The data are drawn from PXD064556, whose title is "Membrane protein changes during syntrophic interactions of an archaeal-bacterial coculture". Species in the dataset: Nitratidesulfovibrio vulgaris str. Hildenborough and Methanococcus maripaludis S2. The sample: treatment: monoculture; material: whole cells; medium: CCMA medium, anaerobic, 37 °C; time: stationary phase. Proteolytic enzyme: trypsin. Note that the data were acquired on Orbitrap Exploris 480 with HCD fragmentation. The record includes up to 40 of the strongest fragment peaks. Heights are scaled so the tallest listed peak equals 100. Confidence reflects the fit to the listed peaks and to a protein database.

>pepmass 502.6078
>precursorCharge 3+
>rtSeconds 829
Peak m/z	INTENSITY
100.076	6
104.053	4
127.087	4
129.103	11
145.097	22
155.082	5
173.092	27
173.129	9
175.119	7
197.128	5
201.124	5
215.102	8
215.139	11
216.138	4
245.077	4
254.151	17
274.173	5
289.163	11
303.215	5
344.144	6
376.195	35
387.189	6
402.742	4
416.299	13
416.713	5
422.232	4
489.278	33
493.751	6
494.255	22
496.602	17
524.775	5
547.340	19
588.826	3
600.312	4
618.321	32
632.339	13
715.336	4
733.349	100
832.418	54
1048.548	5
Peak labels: y1 +R (175.119); y2 +K (303.215); y3 +I (416.299); y4 +M (547.340); y4^2+ (274.173); y7^2+ +SGL (402.742); y9 +ED (1048.548); y9^2+ (524.775); y10^2+ +K (588.826); y11^2+ +S (632.339); a2 (215.139); precursor-H2O^3+ (496.602); imm M (104.053)
Call: EISKEDSGLMIKR
Est. probability: 0.99
PTMs: none; Calculated mass: 1504.7919 Da; Intensity explained: 20%; Protein: Ribosomal RNA large subunit methyltransferase E (rlmE, Q6LZL8); Protein positions: 237-249; Species: Methanococcus maripaludis; Precursor neutral mass: 1504.802 Da